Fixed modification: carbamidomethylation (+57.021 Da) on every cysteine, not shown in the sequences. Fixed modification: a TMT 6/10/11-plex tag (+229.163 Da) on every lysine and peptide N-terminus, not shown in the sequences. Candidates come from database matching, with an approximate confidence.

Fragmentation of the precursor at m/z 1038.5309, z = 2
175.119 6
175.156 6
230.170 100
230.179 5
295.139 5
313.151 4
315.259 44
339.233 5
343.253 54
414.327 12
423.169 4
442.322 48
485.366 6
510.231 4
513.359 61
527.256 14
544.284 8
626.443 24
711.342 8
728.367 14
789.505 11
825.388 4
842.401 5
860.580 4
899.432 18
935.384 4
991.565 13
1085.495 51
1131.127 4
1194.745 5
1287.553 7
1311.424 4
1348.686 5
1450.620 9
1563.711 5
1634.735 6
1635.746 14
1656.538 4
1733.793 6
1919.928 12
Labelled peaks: 175.119 is y1, 544.284 is y5, 728.367 is y7, 899.432 is y9, 1085.495 is y11, 1287.553 is y13, 1450.620 is y14, 1563.711 is y15, 1634.735 is y16, 1733.793 is y17, 343.253 is b1, 442.322 is b2, 513.359 is b3, 626.443 is b4, 789.505 is b5, 991.565 is b7, 1348.686 is b11, 527.256 is y5-NH3, 711.342 is y7-NH3, 825.388 is y8-NH3, 315.259 is a1, 414.327 is a2, 485.366 is a3, 295.139 is PSQ-H2O internal, 313.151 is PSQ internal, 230.170 is intact tag
Peptide call: IVALYSDGEGNPSPSQGR - 99%
PTMs: only the fixed ones
Precursor mass error: -0.7 ppm
Explained intensity: 87%
Cleavages seen: 10 of 17
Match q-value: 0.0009
Protein: Collagen alpha-1(XII) chain (Col12a1, Q60847)
Position in protein: 2006-2023
Precursor neutral mass: 2075.047 Da
Peptide ends: one end was not made by the enzyme
Order taken from the database: S6-D7, G8-E9, G10-N11, P12-S13, P14-G17

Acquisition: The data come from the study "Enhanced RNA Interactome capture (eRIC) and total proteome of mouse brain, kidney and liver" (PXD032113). The origin of the sample is Mus musculus. Experimental condition: strain: C57BL/6J; genotype: wild type. Digestion was done with trypsin. These spectra were measured on Orbitrap Fusion Lumos.